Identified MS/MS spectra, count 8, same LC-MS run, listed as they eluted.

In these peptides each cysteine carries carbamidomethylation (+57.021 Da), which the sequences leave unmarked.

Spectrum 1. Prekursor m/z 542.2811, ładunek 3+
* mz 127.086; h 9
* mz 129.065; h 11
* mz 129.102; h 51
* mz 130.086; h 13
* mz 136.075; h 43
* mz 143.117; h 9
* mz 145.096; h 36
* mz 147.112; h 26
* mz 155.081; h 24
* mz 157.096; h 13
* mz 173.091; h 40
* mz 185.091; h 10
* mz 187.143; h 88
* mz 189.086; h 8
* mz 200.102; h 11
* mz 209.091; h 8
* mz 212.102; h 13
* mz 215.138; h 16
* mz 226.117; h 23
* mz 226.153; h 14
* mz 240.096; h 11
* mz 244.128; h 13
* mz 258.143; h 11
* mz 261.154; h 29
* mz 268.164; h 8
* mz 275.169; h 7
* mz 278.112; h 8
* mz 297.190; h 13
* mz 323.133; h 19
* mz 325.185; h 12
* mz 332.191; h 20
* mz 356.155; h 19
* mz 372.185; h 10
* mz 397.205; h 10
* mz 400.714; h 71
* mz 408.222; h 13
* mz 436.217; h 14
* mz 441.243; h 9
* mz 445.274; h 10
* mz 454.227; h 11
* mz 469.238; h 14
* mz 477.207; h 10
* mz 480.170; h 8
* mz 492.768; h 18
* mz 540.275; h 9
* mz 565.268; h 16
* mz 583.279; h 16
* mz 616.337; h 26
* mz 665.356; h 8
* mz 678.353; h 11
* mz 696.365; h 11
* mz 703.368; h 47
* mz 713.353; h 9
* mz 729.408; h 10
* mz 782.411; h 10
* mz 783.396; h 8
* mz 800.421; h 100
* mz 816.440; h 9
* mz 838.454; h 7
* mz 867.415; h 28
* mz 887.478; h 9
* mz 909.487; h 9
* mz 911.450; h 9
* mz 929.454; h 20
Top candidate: ATAQGPGLEPSGNIANK
Confidence: 99%
Mods: none; Monoisotopic mass: 1623.8216 Da; Explained intensity: 61%; Bonds covered: 12 of 16; Neutral mass: 1623.821 Da
Interpreted peaks: 129.102 is y1-H2O | 130.086 is y1-NH3 | 145.096 is a2 | 147.112 is y1 | 155.081 is b2-H2O | 157.096 is int. PS-CO | 173.091 is b2 | 185.091 is int. PS | 200.102 is int. AQ | 212.102 is int. GPG | 226.117 is b3-H2O | 244.128 is b3 | 261.154 is y2 | 268.164 is int. PGL | 325.185 is int. GPGL | 332.191 is y3 | 356.155 is int. PSGN | 372.185 is b4 | 397.205 is int. PGLE | 400.714 is y8 2+ | 445.274 is y4 | 469.238 is int. PSGNI | 540.275 is int. PSGNIA | 565.268 is b7-H2O | 583.279 is b7 | 616.337 is y6 | 678.353 is b8-H2O | 696.365 is b8 | 703.368 is y7 | 782.411 is y8-H2O | 783.396 is y8-NH3 | 800.421 is y8 | 911.450 is y9-H2O

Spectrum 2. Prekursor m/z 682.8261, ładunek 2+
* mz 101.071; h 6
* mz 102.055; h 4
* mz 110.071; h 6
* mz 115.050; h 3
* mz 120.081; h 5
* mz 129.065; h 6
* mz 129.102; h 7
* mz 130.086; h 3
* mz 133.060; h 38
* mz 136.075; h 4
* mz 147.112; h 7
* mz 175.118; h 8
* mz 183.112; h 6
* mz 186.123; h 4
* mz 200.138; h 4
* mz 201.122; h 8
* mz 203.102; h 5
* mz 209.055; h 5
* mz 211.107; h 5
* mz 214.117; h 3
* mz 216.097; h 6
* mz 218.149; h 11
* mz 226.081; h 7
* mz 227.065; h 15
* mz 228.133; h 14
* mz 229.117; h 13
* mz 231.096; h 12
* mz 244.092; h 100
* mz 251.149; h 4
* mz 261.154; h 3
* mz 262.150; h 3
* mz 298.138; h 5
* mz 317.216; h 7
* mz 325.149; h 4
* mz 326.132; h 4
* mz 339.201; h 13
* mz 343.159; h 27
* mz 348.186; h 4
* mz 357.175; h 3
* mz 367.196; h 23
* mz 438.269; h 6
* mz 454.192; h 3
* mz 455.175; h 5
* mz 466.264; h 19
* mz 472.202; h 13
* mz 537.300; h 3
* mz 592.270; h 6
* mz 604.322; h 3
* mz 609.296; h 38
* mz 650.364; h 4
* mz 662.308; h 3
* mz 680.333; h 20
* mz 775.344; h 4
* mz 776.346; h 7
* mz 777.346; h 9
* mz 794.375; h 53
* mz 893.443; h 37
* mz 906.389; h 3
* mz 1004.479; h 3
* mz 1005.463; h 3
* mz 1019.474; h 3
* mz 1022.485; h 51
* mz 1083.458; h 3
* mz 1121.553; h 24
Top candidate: DQVEVNAPYSSR
Confidence: 99%
Mods: none; Monoisotopic mass: 1363.6368 Da; Explained intensity: 69%; Bonds covered: 8 of 11; Neutral mass: 1363.638 Da
Interpreted peaks: 101.071 is Q immonium | 102.055 is E immonium | 136.075 is Y immonium | 175.118 is y1 | 186.123 is int. VN-CO | 200.138 is int. QV-CO | 201.122 is int. VE-CO | 211.107 is int. VE-H2O | 214.117 is int. VN | 216.097 is a2 | 226.081 is b2-H2O | 227.065 is b2-NH3 | 228.133 is int. QV | 229.117 is int. VE | 244.092 is b2 | 262.150 is y2 | 325.149 is b3-H2O | 326.132 is b3-NH3 | 343.159 is b3 | 357.175 is int. QVE | 454.192 is b4-H2O | 455.175 is b4-NH3 | 472.202 is b4 | 592.270 is y5-NH3 | 609.296 is y5 | 680.333 is y6 | 777.346 is y7-NH3 | 794.375 is y7 | 893.443 is y8 | 1004.479 is y9-H2O | 1005.463 is y9-NH3 | 1022.485 is y9 | 1121.553 is y10

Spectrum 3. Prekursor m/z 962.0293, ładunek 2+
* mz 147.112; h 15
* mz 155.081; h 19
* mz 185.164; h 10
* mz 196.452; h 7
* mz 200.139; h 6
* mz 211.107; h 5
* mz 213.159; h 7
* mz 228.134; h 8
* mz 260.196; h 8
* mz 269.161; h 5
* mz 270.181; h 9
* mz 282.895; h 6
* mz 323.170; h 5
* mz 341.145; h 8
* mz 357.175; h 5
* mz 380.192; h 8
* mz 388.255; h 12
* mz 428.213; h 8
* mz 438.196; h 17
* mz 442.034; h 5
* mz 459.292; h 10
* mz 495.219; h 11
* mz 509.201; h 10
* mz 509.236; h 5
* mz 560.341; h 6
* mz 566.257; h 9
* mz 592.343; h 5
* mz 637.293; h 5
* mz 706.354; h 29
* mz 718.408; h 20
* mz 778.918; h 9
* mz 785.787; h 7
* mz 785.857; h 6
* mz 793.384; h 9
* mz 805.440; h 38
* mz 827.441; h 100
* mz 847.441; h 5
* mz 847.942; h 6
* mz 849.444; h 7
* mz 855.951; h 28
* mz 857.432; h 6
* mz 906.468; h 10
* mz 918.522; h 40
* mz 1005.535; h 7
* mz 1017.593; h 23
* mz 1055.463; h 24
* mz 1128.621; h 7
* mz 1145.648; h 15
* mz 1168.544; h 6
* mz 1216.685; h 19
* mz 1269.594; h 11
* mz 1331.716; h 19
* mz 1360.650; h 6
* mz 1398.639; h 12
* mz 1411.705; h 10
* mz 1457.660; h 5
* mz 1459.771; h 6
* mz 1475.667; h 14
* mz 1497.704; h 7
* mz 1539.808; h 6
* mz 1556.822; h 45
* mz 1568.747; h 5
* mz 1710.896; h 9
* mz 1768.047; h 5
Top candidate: IVGPPQDAQVISGTTAQLK
Confidence: 99%
Mods: none; Monoisotopic mass: 1922.0473 Da; Explained intensity: 69%; Bonds covered: 16 of 18; Neutral mass: 1922.044 Da
Interpreted peaks: 147.112 is y1 | 155.081 is int. GP | 185.164 is a2 | 213.159 is b2 | 260.196 is y2 | 270.181 is b3 | 323.170 is int. PPQ | 341.145 is int. PQD | 380.192 is int. GPPQ | 388.255 is y3 | 438.196 is int. PPQD | 459.292 is y4 | 509.236 is int. PPQDA | 560.341 is y5 | 592.343 is b6 | 637.293 is int. PPQDAQ | 718.408 is y7 | 778.918 is y15 2+ | 805.440 is y8 | 827.441 is y16 2+ | 847.441 is y17-NH3 2+ | 847.942 is y17-NH3 2+ iso1 | 855.951 is y17 2+ | 906.468 is b9 | 918.522 is y9 | 1005.535 is b10 | 1017.593 is y10 | 1128.621 is y11-NH3 | 1145.648 is y11 | 1216.685 is y12 | 1331.716 is y13 | 1459.771 is y14 | 1539.808 is y15-NH3 | 1556.822 is y15 | 1710.896 is y17
Likely interfering peptide: NLEAVETLGSTSTICSDK (2+, m/z 962.96): 228.134 is b2 | 357.175 is b3 | 428.213 is b4 | 509.201 is y4 | 1055.463 is y10 | 1168.544 is y11 | 1269.594 is y12 | 1398.639 is y13 | 1497.704 is y14 | 1568.747 is y15

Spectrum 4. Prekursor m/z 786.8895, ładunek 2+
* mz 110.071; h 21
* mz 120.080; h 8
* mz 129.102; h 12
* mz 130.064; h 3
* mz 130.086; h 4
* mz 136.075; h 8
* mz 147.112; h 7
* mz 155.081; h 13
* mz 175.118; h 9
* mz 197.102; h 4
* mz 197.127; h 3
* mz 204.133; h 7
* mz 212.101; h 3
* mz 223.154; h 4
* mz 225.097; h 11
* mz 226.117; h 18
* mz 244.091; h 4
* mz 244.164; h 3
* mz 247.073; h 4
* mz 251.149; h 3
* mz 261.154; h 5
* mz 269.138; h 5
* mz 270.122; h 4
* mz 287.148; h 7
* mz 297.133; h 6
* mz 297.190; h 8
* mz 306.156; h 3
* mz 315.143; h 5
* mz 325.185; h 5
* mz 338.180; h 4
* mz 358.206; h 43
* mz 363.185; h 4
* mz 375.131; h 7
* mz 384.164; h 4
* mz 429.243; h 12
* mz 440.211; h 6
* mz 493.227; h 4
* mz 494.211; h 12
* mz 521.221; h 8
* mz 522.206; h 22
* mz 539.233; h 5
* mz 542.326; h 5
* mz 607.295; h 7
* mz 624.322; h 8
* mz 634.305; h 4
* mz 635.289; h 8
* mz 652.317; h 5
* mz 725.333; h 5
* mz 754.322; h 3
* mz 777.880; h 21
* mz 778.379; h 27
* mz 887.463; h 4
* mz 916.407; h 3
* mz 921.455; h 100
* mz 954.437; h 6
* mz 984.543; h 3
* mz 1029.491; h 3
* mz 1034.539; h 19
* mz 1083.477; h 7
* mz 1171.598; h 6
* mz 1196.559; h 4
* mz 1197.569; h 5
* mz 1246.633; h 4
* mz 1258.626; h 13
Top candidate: QWSHLPVCTAAFR
Confidence: 99%
Mods: only the fixed ones; Monoisotopic mass: 1571.7667 Da; Explained intensity: 57%; Bonds covered: 6 of 12; Neutral mass: 1571.764 Da
Interpreted peaks: 110.071 is H immonium | 120.080 is F immonium | 175.118 is y1 | 197.102 is int. SH-CO | 197.127 is int. PV | 223.154 is int. HL-CO | 225.097 is int. SH | 251.149 is int. HL | 287.148 is a2 | 297.133 is b2-H2O | 315.143 is b2 | 338.180 is int. SHL | 384.164 is b3-H2O | 521.221 is b4-H2O | 522.206 is b4-NH3 | 539.233 is b4 | 624.322 is a5 | 634.305 is b5-H2O | 635.289 is b5-NH3 | 652.317 is b5 | 725.333 is y6 | 777.880 is parent-H2O 2+ | 778.379 is parent-NH3 2+ | 921.455 is y8 | 1034.539 is y9 | 1171.598 is y10 | 1258.626 is y11

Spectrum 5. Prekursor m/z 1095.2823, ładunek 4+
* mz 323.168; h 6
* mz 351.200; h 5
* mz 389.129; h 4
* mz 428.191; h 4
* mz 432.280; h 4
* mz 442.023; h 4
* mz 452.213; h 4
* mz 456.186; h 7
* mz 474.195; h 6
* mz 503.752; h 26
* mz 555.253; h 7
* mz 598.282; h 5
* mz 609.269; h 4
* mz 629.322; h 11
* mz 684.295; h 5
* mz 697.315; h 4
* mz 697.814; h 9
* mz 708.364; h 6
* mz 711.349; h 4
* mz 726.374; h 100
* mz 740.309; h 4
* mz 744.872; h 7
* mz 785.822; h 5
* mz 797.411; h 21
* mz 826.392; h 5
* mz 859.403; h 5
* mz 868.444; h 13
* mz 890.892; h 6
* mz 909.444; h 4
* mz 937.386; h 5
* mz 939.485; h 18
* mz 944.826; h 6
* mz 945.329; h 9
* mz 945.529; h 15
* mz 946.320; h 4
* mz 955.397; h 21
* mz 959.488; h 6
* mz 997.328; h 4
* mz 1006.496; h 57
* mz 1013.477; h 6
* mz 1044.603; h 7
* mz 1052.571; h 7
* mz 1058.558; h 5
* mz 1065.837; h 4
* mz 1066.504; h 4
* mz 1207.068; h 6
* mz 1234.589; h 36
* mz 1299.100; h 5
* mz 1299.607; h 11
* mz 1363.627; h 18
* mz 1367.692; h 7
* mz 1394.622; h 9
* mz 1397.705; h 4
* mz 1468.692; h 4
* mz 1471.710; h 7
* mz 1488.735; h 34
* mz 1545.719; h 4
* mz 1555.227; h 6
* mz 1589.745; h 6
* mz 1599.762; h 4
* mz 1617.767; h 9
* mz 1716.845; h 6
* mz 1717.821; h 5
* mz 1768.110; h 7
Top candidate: NTQQHMSQPQVNMQQPAVHVQGQEPLTASMLAAAPPQEQK
Confidence: 90%
Mods: none; Monoisotopic mass: 4377.1053 Da; Explained intensity: 43%; Bonds covered: 15 of 39; Neutral mass: 4377.100 Da
Interpreted peaks: 323.168 is int. PPQ | 452.213 is int. PPQE | 609.269 is b5 | 629.322 is y5 | 697.315 is b12 2+ | 708.364 is y6-H2O | 726.374 is y6 | 740.309 is b6 | 797.411 is y7 | 868.444 is y8 | 890.892 is b15 2+ | 937.386 is b8-H2O | 939.485 is y9 | 955.397 is b8 | 1052.571 is y10 | 1065.837 is b29 3+ | 1299.100 is b23 2+ | 1299.607 is b23 2+ iso1 | 1363.627 is b24 2+ | 1468.692 is b26 2+ | 1545.719 is b28-H2O 2+ | 1589.745 is b29-NH3 2+
Likely interfering peptide: TDGCCSTQSCECNTNLCPMPPTCSLGFK (3+, m/z 1094.76): 351.200 is y3 | 711.349 is y6 | 909.444 is y8 | 997.328 is b9 | 1006.496 is y9 | 1234.589 is y11 | 1394.622 is y12

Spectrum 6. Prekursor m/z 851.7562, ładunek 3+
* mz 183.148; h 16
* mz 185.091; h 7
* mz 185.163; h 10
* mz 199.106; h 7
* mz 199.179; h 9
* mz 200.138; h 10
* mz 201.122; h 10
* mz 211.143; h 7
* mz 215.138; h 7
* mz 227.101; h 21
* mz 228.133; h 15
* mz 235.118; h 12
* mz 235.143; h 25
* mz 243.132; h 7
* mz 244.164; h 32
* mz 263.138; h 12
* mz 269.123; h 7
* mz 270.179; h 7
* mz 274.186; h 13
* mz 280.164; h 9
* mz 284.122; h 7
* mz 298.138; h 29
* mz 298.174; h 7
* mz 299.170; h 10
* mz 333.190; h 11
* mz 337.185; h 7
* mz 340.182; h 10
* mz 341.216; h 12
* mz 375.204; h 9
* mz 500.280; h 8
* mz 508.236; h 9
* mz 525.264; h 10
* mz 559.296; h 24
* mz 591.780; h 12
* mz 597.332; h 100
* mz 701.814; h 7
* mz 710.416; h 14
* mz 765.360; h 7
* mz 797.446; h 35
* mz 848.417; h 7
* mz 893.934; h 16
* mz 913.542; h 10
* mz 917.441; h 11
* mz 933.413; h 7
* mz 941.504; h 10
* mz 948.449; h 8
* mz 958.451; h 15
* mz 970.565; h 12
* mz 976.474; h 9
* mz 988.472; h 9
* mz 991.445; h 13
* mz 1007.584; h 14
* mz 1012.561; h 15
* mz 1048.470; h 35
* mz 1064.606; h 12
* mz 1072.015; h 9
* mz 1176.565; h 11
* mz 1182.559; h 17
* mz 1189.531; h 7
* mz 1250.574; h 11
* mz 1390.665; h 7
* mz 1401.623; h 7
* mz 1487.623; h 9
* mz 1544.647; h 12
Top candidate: APEINIEGPELDVKGPEGGFEMPK
Confidence: 99%
Mods: none; Monoisotopic mass: 2552.2469 Da; Explained intensity: 27%; Bonds covered: 12 of 23; Neutral mass: 2552.247 Da
Interpreted peaks: 244.164 is y2 | 284.122 is int. EGP | 298.138 is b3 | 340.182 is int. PEI | 341.216 is int. INI | 375.204 is y3 | 508.236 is b5-NH3 | 525.264 is b5 | 765.360 is y7 | 893.934 is y17 2+ | 958.451 is y18 2+ | 991.445 is y9 | 1048.470 is y10 | 1072.015 is y20 2+ | 1176.565 is y11 | 1390.665 is y13

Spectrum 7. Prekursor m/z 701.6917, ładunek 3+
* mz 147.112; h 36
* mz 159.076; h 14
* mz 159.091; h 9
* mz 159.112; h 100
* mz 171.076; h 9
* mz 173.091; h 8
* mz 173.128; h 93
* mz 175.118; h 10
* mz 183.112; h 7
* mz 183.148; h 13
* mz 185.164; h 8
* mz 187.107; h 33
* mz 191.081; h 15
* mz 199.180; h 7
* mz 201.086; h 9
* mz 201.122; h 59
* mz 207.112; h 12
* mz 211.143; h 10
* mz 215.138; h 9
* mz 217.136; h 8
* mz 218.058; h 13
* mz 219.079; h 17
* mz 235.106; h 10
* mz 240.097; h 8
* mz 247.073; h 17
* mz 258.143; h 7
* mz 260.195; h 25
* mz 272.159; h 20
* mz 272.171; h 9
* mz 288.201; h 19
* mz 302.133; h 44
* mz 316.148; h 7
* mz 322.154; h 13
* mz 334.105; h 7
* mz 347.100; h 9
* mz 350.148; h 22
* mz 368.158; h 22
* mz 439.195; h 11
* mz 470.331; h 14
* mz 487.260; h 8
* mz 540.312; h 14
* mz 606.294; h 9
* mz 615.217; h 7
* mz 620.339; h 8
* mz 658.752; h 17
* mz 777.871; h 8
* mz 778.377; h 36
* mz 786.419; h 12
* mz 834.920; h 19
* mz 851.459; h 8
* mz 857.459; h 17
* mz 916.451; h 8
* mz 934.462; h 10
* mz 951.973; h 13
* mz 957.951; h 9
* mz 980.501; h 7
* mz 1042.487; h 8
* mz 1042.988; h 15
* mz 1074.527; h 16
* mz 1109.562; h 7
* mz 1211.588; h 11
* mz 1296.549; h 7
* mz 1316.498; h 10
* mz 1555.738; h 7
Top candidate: SLAYLTAATHGLDEEAEALK
Confidence: 90%
Mods: none; Monoisotopic mass: 2102.0532 Da; Explained intensity: 35%; Bonds covered: 8 of 19; Neutral mass: 2102.053 Da
Interpreted peaks: 147.112 is y1 | 173.128 is a2 | 183.112 is b2-H2O | 201.122 is b2 | 260.195 is y2 | 272.159 is b3 | 606.294 is y11 2+ | 777.871 is b15-H2O 2+ | 778.377 is y15 2+ | 834.920 is y16 2+ | 916.451 is y17 2+ | 951.973 is y18 2+ | 1074.527 is y10 | 1211.588 is y11 | 1555.738 is y15
Likely interfering peptide: SVDMLSDMLQEHDEPILK (3+, m/z 700.67): 187.107 is b2 | 302.133 is b3 | 470.331 is y4 | 851.459 is y7 | 980.501 is y8

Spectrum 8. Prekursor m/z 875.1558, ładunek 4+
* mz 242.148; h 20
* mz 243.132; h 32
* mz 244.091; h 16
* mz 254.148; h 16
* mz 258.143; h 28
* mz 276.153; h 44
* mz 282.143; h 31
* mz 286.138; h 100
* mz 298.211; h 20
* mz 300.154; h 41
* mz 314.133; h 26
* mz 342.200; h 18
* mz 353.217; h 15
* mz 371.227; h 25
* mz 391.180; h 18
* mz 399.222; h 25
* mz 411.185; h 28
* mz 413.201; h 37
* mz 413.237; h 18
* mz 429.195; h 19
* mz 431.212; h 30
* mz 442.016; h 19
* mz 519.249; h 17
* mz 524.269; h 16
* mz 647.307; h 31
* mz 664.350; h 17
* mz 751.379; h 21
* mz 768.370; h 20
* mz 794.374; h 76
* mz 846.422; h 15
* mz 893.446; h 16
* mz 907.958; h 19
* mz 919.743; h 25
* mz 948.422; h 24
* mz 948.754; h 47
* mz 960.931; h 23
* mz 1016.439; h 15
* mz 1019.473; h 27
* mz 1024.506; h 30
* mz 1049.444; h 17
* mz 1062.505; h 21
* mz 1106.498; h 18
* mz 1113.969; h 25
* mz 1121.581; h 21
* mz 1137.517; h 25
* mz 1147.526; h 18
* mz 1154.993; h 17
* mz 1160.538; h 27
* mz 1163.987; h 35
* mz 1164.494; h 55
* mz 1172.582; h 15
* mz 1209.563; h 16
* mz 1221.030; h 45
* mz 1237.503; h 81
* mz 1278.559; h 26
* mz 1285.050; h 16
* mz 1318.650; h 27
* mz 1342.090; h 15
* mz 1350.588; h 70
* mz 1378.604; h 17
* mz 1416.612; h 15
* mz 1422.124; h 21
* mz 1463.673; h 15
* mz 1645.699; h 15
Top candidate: EAVELLSSLDETYQHCGAAYIQHNTYIDEK
Confidence: 90%
Mods: only the fixed ones; Monoisotopic mass: 3496.6093 Da; Explained intensity: 29%; Bonds covered: 11 of 29; Neutral mass: 3496.594 Da
Interpreted peaks: 258.143 is y2-H2O | 276.153 is y2 | 282.143 is b3-H2O | 300.154 is b3 | 342.200 is int. VEL | 391.180 is y3 | 411.185 is b4-H2O | 413.237 is int. AVEL | 429.195 is b4 | 524.269 is b5-H2O | 768.370 is y6 | 948.422 is y24 3+ | 948.754 is y24 3+ iso1 | 1019.473 is y8 | 1147.526 is y9 | 1221.030 is y20 2+ | 1278.559 is y21 2+ | 1378.604 is y23 2+ | 1422.124 is y24 2+

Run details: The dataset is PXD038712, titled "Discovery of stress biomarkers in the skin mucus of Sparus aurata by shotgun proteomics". Species of origin: Sparus aurata. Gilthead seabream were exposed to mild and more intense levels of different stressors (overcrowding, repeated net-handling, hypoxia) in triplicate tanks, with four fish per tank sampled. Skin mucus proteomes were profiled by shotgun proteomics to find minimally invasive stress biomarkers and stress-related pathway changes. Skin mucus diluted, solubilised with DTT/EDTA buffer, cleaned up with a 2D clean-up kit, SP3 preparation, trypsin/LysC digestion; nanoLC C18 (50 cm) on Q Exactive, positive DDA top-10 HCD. Sample details: material: skin mucus; treatment: hypoxia. Protease for the digest: trypsin. Instrument | Q Exactive.